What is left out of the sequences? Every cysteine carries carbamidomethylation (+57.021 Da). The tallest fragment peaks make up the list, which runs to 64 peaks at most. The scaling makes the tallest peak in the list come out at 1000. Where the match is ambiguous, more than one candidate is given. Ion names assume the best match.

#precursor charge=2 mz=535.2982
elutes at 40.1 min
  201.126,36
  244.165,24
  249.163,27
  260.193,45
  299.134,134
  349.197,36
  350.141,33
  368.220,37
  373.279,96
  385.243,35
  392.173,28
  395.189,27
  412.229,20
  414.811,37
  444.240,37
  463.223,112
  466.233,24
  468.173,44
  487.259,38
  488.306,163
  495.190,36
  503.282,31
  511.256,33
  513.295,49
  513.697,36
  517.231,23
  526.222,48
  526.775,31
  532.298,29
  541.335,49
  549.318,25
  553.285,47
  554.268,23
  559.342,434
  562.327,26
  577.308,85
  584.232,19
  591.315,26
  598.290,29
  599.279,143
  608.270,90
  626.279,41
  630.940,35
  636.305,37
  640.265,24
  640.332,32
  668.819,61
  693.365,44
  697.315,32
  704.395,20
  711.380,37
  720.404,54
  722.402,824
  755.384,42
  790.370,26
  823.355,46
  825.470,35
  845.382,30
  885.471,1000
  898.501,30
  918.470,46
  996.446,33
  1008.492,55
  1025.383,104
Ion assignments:
| m/z | ion |
|---|---|
| 260.193 | y2 |
| 373.279 | y3 |
| 488.306 | y4 |
| 511.256 | b4 |
| 526.775 | precursor-NH3++ |
| 541.335 | y5-H2O |
| 559.342 | y5 |
| 697.315 | b6 |
| 704.395 | y6-H2O |
| 722.402 | y6 |
| 885.471 | y7 |
Interpretation: AIYYADLLK - very high
Formula: C52H80N10O14; Theoretical neutral mass: 1068.5855 Da; Share of listed intensity explained: 54%; Cleavages seen: 6 of 8; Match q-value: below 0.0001

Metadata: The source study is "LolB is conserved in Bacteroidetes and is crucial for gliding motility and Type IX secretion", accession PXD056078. Organism(s): Flavobacterium johnsoniae. Enzyme: trypsin. The experiment used timsTOF Pro as its mass spectrometer.